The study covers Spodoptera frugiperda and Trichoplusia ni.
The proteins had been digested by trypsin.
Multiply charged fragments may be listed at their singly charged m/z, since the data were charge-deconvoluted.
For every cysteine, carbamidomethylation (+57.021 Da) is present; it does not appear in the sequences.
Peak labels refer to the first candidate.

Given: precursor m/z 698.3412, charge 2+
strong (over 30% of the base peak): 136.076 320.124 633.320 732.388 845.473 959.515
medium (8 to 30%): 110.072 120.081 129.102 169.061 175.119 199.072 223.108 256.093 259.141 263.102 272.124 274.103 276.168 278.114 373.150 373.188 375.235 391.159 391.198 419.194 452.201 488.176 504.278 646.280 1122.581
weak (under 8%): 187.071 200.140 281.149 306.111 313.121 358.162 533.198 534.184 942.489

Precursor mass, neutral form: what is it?
The calculation (m/z − 1.00728) × 2 returns 1394.668 Da.

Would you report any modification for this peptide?
Modifications to report: none.

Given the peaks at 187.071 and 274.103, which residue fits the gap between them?
The observed gap, 87.032, agrees with the residue mass of serine (S), 87.032.

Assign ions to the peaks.
136.076 [imm. Y], 169.061 [b2-H2O], 175.119 [y1], 187.071 [b2], 256.093 [b3-H2O], 259.141 [y2-NH3], 274.103 [b3], 276.168 [y2], 278.114 [YN internal], 358.162 [VEE internal], 375.235 [y3], 391.198 [YNI internal], 504.278 [y4], 533.198 [b5-H2O], 534.184 [b5-NH3], 633.320 [y5], 646.280 [b6-H2O], 732.388 [y6], 845.473 [y7], 942.489 [y8-NH3], 959.515 [y8], 1122.581 [y9]

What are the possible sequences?
EGSYNIVEEVTR, 0.99

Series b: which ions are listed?
b2 and b3.

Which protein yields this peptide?
Muscle-specific protein 300 kDa isoform X1 (LOC118265080, A0A9R0F4L3, Spodoptera frugiperda), residues 9160 to 9171 (other genes whose proteins hold it: 1).

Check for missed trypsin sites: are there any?
No missed sites.

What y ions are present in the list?
y1, y2, y3, y4, y5, y6, y7, y8 and y9.